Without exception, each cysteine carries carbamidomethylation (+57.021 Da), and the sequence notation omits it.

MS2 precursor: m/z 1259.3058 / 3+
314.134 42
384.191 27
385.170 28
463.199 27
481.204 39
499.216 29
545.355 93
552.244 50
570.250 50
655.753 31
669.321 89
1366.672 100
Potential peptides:
1. AGGPTDAVIDSLVEVFEPGDIIVDGGNAYFPDTIRR (prob. 60%)
2. none of these (prob. 40%)
Peaks accounted for: 314.134 -> internal-PTD, 384.191 -> b(5), 385.170 -> internal-PTDA, 481.204 -> b(6)-H2O, 499.216 -> b(6), 545.355 -> y(4), 552.244 -> b(7)-H2O, 570.250 -> b(7), 669.321 -> b(8), 1366.672 -> y(12)

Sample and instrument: Sample: Microbacterium sp. Sample conditions: strain: HG3. Cleavage enzyme: trypsin. The mass spectrometer was Q Exactive HF.